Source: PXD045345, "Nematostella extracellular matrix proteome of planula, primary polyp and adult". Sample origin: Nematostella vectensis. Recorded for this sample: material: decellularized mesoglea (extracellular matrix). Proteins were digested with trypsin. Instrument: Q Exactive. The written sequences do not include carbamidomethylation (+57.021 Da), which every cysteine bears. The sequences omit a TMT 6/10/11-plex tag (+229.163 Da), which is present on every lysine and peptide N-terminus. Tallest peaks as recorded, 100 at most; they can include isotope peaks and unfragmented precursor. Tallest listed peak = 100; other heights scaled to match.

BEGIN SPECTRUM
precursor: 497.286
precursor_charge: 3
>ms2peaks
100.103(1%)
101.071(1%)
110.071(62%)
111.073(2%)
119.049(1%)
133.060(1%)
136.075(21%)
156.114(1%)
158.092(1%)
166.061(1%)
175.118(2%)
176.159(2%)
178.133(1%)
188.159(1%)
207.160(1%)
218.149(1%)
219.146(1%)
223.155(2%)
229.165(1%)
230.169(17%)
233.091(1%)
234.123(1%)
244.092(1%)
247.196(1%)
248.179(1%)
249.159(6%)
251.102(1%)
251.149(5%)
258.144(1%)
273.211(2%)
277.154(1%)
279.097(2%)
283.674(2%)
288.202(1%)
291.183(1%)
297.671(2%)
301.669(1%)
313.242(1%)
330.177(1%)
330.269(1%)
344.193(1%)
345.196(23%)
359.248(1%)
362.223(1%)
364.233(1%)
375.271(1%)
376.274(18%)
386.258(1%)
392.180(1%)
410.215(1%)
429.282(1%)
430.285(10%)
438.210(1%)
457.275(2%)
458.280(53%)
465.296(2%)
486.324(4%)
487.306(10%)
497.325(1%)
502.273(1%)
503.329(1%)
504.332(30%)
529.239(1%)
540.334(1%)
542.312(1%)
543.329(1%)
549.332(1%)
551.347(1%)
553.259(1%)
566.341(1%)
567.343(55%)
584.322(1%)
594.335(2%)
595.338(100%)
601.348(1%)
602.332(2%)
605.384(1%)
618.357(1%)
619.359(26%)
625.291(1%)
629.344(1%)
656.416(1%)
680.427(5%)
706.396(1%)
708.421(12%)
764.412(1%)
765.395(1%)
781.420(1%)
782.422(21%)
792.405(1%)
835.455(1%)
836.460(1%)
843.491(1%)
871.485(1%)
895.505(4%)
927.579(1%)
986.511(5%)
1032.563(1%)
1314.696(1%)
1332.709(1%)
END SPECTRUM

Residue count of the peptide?
8 residues.

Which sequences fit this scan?
DLHLYDQK
Confidence in the match: 0.99
Also possible: nothing close

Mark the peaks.
- 376.274: y_1
- 504.332: y_2
- 619.359: y_3
- 782.422: y_4
- 895.505: y_5
- 1032.563: y_6
- 345.196: b_1
- 458.280: b_2
- 595.338: b_3
- 708.421: b_4
- 871.485: b_5
- 986.511: b_6
- 359.248: y_1-17
- 486.324: y_2-18
- 487.306: y_2-17
- 601.348: y_3-18
- 602.332: y_3-17
- 301.669: y_3-17^2
- 764.412: y_4-18
- 765.395: y_4-17
- 430.285: a_2
- 567.343: a_3
- 680.427: a_4
- 843.491: a_5
- 223.155: int LH-28
- 244.092: int DQ
- 249.159: int LY-28
- 251.102: int YD-28
- 251.149: int LH
- 277.154: int LY
- 279.097: int YD
- 364.233: int LHL
- 392.180: int LYD
- 529.239: int HLYD
- 101.071: imm. Q
- 110.071: imm. H
- 136.075: imm. Y
- 230.169: whole tag
- 111.073: imm. H 13C